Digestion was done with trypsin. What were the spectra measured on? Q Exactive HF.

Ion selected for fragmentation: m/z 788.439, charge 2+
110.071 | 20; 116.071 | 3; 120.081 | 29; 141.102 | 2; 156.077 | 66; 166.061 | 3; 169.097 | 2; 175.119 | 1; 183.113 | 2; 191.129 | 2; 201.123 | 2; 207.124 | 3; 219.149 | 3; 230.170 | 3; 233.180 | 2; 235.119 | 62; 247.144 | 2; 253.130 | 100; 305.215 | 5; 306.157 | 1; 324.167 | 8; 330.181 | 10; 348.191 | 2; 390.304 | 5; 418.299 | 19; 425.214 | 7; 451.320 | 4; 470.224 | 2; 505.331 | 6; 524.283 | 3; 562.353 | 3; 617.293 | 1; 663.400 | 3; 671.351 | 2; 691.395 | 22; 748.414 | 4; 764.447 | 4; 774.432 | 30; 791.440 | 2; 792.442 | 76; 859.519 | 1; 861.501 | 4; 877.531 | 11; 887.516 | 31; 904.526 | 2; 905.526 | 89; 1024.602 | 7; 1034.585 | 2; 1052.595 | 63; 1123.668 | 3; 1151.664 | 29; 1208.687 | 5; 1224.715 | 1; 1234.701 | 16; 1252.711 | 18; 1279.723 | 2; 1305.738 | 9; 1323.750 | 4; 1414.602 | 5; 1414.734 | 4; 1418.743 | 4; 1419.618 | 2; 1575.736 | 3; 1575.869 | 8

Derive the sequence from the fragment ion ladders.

Precursor m/z 788.439, charge 2+, neutral mass 1574.863 Da.

y ions in order from the C-terminus, measured from water plus a proton (19.018):
y1 156.077: +137.059 = H
y2 253.130: +97.053 = P
y3 324.167: +71.037 = A
y4 425.214: +101.047 = T
y5 524.283: +99.069 = V
y6 671.351: +147.068 = F
Going from the last y ion to the whole peptide (MH+): 904.52 = a stretch that the mass alone does not identify

b series, N-terminal end first, starting from the mass of a proton (1.007):
b1 418.299: +417.292 = L/I with the terminal +304.21
b2 505.331: +87.032 = S
b3 562.353: +57.022 = G
b4 691.395: +129.042 = E
b5 792.442: +101.047 = T
b6 905.526: +113.084 = L/I
b7 1052.595: +147.069 = F
b8 1151.664: +99.069 = V
b9 1252.711: +101.047 = T
b10 1323.750: +71.039 = A
From: last b ion; to: whole peptide (MH+ - H2O); difference: 234.11 = possibly A + Y, or F + S, or H + P (order not shown)

The peptide [+304.2071]-ISGETIFVTAPH is the match, with a theoretical mass of 1574.863 Da. Caveat: nothing in these steps tells L from I.

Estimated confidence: 0.99
Peak identities:
y1 156.077
y2 253.130
y3 324.167
y4 425.214
y5 524.283
y6 671.351
b1 418.299
b2 505.331
b3 562.353
b4 691.395
b5 792.442
b6 905.526
b7 1052.595
b8 1151.664
b9 1252.711
b10 1323.750
y2-H2O 235.119
y3-H2O 306.157
b5-H2O 774.432
b6-H2O 887.516
b7-H2O 1034.585
b9-H2O 1234.701
b10-H2O 1305.738
a1 390.304
a4 663.400
a5 764.447
a6 877.531
a7 1024.602
a8 1123.668
a9 1224.715
prec 1575.869
internal AP-CO 141.102
internal AP 169.097
internal VT-H2O 183.113
internal VT 201.123
internal FV-CO 219.149
internal FV 247.144
internal FVT-H2O 330.181
internal FVT 348.191
imm(H) 110.071
imm(F) 120.081
whole tag 305.215